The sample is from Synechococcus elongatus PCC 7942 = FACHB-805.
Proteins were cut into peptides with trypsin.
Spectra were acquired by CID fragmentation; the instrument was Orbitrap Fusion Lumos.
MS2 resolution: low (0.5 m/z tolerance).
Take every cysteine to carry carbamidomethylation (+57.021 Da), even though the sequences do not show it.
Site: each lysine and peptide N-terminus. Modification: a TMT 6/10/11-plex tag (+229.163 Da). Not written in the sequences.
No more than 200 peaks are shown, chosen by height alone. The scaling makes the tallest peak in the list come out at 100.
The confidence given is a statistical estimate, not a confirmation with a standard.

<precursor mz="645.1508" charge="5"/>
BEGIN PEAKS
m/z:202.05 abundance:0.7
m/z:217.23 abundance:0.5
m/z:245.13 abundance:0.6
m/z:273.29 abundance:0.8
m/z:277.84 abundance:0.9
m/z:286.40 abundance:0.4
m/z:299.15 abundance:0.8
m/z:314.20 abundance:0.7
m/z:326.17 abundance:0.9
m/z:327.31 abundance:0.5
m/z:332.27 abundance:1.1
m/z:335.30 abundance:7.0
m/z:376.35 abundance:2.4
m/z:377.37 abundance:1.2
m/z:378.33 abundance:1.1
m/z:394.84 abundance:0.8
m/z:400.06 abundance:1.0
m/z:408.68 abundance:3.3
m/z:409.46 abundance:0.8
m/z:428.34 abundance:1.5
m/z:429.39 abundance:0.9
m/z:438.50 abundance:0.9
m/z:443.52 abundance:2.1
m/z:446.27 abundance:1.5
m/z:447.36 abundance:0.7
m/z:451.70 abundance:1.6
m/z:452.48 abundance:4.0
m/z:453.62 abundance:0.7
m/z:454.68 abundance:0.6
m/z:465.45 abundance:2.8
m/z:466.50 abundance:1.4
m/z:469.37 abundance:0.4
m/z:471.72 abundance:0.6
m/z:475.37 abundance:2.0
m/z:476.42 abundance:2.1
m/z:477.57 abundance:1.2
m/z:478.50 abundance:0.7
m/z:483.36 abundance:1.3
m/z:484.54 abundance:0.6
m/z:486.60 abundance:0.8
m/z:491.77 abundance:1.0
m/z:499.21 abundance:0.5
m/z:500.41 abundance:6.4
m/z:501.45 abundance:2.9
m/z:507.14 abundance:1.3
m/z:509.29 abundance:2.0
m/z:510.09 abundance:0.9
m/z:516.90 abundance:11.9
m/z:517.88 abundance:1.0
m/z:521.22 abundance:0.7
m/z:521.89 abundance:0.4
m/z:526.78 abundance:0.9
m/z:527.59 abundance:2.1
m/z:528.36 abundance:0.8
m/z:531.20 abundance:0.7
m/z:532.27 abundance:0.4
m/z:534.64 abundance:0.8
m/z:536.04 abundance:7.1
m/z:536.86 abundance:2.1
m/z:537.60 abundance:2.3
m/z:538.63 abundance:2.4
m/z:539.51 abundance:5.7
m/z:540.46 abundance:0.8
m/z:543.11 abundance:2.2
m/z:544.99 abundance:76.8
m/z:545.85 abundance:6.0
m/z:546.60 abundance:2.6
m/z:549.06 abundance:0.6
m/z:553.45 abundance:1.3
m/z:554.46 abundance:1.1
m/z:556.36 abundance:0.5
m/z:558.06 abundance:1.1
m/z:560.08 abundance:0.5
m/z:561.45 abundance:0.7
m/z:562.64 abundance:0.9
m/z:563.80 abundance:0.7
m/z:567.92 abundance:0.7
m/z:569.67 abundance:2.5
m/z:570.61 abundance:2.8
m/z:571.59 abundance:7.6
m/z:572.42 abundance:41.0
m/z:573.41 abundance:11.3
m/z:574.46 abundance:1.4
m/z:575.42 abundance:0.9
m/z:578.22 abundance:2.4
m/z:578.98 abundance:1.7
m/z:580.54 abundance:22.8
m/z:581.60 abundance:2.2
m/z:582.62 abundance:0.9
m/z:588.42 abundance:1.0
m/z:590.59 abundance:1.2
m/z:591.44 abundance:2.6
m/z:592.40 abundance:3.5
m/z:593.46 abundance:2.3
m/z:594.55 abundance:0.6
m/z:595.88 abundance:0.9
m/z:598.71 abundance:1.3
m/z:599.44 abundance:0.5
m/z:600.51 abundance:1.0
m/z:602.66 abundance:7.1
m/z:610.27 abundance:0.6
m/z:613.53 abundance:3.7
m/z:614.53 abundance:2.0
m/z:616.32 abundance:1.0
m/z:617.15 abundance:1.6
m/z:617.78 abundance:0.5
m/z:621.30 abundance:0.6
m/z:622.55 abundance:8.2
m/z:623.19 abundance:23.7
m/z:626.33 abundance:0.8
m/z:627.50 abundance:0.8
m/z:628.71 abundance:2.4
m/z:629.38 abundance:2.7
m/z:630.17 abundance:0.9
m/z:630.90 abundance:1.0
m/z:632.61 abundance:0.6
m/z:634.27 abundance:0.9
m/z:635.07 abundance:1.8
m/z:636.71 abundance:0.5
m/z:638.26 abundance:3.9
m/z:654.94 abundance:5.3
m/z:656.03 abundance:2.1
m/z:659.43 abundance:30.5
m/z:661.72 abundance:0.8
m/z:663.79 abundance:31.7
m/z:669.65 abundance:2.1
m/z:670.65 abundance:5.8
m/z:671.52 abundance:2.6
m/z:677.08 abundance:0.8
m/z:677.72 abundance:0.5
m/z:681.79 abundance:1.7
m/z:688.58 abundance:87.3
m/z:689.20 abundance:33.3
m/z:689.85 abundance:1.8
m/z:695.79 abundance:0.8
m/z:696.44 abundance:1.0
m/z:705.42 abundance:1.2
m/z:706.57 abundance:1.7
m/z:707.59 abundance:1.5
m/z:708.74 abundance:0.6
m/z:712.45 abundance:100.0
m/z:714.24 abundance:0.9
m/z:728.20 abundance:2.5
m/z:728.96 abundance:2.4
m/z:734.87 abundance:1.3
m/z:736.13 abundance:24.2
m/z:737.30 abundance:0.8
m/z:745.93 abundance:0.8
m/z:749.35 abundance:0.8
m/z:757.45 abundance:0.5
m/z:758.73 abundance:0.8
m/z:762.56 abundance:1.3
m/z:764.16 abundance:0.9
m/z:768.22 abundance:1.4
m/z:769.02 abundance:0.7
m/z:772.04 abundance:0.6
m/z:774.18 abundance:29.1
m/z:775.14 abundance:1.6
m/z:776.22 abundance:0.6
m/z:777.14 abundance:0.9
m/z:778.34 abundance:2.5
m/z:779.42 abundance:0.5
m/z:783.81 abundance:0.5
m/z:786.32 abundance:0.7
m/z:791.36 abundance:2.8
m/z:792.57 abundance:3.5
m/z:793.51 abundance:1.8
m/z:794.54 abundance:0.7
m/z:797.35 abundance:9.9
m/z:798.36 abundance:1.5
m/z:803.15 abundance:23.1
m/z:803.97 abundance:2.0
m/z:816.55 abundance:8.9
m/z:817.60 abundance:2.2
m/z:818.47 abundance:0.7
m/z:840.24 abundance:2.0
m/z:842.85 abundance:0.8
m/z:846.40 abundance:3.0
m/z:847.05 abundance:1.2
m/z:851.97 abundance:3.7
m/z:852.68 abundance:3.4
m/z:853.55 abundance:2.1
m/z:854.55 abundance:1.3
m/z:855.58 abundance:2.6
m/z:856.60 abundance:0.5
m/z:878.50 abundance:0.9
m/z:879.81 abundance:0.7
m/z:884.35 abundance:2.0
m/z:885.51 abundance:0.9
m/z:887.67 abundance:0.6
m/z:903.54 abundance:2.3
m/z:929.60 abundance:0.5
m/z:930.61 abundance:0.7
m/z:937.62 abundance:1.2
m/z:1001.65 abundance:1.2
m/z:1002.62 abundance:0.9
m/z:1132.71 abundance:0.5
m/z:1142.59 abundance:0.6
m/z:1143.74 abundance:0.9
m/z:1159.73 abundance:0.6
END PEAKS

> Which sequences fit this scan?
#1 LGTAPFSNAAPVELRPDGDRDQVQAVIR [95%]

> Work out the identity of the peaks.
544.99: b_9 2+; 572.42: b_4; 573.41: b_4 iso1; 623.19: y_16 3+; 688.58: y_18 3+; 712.45: y_19 3+; 736.13: y_20 3+; 774.18: y_21 3+; 803.15: y_22 3+; 816.55: b_6; 817.60: b_6 iso1; 903.54: b_7

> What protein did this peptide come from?
Phycobilisome rod linker polypeptide (Synpcc7942_1050, Q31PD9), residues 10 to 37 (other genes whose proteins hold it: 1).

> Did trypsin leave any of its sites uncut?
The sequence shows 1: after R20.

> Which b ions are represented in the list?
b4, b6, b7 and b9.